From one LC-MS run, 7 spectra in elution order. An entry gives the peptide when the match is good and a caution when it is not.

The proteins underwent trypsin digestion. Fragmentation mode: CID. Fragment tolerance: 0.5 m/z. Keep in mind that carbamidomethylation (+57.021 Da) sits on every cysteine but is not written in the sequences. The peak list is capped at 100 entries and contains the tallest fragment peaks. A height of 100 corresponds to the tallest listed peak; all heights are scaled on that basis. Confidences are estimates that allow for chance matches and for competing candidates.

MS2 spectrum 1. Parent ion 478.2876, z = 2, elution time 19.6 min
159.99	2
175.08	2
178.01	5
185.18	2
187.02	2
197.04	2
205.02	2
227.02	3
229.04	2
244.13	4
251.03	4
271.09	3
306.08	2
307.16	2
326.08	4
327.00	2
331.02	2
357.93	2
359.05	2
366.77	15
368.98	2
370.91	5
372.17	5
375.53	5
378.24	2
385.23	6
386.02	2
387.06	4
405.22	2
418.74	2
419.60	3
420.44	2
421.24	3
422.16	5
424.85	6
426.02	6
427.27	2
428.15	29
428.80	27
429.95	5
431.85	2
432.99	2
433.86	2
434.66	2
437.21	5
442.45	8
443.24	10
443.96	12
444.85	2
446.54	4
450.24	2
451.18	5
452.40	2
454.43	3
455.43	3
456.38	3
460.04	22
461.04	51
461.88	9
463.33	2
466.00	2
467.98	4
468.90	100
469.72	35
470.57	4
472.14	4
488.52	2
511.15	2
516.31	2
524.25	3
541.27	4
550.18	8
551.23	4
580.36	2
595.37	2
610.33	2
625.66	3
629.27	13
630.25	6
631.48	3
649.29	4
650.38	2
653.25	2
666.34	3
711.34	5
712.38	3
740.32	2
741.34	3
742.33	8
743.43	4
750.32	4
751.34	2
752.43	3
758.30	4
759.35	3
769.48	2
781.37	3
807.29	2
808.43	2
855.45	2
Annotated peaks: none made
Interpretation: no confident match
Neutral mass: 954.561 Da

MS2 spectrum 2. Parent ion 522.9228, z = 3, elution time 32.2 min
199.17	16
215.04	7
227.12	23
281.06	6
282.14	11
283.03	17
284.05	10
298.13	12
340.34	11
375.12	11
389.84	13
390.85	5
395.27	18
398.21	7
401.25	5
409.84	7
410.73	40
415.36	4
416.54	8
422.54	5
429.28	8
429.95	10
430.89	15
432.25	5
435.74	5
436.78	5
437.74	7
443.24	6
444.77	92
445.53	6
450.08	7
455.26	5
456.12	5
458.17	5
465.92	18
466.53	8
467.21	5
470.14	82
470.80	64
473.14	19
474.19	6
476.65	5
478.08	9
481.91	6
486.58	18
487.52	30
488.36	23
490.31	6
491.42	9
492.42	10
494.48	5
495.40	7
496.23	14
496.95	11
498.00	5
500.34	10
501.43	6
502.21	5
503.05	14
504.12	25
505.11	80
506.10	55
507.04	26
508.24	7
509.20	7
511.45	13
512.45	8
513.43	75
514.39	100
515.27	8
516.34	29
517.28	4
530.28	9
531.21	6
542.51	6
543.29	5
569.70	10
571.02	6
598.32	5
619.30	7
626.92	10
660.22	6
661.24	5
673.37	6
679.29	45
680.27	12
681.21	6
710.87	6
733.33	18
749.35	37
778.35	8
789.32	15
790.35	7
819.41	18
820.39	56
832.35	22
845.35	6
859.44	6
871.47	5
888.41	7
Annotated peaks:
mz,ion
444.77,b8++
679.29,y6
516.34,y5
395.27,b7++
789.32,b7
389.84,y7++
680.27,y6 isotope
340.34,y6++
626.92,b11++
569.70,b10++
778.35,y7
429.28,y4
888.41,b8
790.35,b7 isotope
660.22,b6
517.28,y5 isotope
Interpretation: RPGDYAEVYSNPAK
Assignment confidence: 85%
Modifications: none
Matched intensity: 18%
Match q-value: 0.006
Neutral mass: 1565.747 Da
Order not fixed by the main ion series: R1-A6, P12-K14

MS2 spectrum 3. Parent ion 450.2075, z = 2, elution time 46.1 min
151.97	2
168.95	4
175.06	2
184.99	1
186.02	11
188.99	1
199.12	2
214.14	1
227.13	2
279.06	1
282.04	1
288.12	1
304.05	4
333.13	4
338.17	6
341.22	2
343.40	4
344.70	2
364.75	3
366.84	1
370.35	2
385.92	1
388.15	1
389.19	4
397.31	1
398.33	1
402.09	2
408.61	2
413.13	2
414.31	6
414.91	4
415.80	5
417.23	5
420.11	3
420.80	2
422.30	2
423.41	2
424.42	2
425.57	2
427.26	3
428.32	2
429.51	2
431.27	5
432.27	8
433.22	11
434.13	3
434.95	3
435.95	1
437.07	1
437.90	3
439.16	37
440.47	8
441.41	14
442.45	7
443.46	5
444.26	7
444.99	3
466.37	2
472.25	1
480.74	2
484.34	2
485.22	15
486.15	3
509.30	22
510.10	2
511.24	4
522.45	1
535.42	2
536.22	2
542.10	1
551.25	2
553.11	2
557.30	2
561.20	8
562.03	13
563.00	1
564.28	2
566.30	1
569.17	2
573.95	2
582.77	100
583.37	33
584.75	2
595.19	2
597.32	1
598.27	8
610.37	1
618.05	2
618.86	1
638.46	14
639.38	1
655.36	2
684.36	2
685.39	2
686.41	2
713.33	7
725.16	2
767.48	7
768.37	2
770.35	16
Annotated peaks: none made
Interpretation: unassigned
Neutral mass: 898.400 Da

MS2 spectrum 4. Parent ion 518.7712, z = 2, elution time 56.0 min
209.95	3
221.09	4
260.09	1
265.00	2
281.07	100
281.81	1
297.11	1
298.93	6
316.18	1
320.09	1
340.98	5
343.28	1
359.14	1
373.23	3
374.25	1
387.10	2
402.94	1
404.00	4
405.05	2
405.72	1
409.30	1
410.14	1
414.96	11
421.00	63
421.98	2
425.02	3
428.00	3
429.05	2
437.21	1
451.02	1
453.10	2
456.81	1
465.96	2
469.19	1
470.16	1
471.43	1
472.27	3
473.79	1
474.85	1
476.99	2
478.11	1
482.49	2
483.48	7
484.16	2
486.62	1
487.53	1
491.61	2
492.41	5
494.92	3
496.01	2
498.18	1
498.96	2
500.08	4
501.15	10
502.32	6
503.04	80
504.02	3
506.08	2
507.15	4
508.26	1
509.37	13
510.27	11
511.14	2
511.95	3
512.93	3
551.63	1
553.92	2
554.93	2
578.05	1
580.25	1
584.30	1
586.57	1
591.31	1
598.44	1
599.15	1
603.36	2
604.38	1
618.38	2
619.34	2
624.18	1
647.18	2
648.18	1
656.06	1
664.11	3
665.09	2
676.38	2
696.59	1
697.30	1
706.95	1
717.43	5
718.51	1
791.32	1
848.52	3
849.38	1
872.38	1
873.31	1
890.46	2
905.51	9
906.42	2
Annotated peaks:
mz,ion
509.37,precursor-H2O++
905.51,y8
717.43,y6
373.23,y3
472.27,y4
848.52,y7
906.42,y8 isotope
603.36,y5
849.38,y7 isotope
374.25,y3 isotope
718.51,y6 isotope
Interpretation: MGMNMVLLK
Assignment confidence: 90%
Modifications: none
Matched intensity: 9%
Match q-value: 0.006
Neutral mass: 1035.528 Da
Order not fixed by the main ion series: L7-K9

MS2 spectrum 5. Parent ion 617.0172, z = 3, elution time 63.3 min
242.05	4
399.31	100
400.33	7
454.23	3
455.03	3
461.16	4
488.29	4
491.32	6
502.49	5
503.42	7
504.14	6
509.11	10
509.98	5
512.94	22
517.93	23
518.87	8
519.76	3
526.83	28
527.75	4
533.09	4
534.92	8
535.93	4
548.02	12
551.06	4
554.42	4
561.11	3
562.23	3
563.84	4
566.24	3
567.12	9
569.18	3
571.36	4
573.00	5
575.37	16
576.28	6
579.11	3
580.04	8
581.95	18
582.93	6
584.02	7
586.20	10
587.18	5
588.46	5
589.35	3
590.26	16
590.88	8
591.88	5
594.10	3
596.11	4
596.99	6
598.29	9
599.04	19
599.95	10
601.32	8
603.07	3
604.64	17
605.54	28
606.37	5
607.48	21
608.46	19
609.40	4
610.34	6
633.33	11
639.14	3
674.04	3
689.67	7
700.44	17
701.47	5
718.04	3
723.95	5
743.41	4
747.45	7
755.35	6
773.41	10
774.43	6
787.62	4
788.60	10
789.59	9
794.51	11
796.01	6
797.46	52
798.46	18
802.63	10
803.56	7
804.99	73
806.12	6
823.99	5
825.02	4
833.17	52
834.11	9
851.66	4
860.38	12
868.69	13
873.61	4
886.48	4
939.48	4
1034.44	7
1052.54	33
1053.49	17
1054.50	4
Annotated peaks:
mz,ion
399.31,y7++
833.17,y15++
797.46,y7
1052.54,b10
526.83,b10++ or y14+++
517.93,b10-H2O++
798.46,y7 isotope
700.44,y6
1053.49,b10 isotope
575.37,b11++
868.69,y16++
548.02,y10++
794.51,b15-H2O++
755.35,b7
701.47,y6 isotope
939.48,b9
Interpretation: LASFQHAPSIPPFIVPK
Assignment confidence: 95%
Modifications: none
Matched intensity: 38%
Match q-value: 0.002
Neutral mass: 1848.030 Da
Order not fixed by the main ion series: S3-A7, P8-S9, P12-K17

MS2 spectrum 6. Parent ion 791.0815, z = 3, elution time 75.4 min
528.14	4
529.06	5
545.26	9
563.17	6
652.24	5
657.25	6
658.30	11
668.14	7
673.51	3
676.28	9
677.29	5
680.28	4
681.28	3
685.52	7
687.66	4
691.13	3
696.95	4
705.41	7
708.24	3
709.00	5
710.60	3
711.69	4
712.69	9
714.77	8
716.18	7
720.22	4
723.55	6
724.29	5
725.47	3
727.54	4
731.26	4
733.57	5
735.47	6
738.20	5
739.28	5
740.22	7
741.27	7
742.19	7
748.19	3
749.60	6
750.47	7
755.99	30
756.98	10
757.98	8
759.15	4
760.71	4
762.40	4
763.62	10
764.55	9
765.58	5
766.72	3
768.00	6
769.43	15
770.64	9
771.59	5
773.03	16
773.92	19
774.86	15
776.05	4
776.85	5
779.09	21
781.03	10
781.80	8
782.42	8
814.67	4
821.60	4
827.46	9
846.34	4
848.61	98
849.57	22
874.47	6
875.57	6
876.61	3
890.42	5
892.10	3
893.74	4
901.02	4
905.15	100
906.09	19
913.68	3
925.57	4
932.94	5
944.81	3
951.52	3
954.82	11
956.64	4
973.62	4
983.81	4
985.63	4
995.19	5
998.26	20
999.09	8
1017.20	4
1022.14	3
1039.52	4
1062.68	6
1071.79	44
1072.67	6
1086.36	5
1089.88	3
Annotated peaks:
mz,ion
905.15,y17++
848.61,y16++
1071.79,y20++
998.26,y19++
658.30,b6-H2O
954.82,y18++
827.46,y7-H2O
545.26,b5-H2O
676.28,b6
563.17,b5
677.29,b6 isotope
973.62,y9
Interpretation: TQM[Oxidation]SVLPEPNATIGALTHSFIK
Assignment confidence: 60%
Also possible: TQM[Oxidation]SVLPEPNATIGALTHSFLK [30%]
These differ only by I and L, which have the same mass.
Neutral mass: 2370.223 Da

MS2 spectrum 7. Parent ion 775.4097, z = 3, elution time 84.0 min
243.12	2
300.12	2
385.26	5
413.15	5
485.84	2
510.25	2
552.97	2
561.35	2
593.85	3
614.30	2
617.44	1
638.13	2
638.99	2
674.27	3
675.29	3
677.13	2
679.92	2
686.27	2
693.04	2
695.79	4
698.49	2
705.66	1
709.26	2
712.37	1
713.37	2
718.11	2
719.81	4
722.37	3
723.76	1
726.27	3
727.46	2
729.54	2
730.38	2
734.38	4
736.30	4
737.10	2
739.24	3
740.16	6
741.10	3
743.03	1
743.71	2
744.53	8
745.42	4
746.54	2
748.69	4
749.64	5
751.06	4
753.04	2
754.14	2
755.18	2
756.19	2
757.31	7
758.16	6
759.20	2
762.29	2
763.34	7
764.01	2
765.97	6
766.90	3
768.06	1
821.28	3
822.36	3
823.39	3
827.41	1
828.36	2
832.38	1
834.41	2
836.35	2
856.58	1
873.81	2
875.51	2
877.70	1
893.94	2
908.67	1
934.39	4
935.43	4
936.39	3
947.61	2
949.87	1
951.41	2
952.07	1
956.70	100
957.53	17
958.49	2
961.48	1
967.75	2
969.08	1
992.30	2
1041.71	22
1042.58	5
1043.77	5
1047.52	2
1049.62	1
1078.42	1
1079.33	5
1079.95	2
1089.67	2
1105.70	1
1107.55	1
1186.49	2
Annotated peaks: none made
Interpretation: unidentified
Neutral mass: 2323.207 Da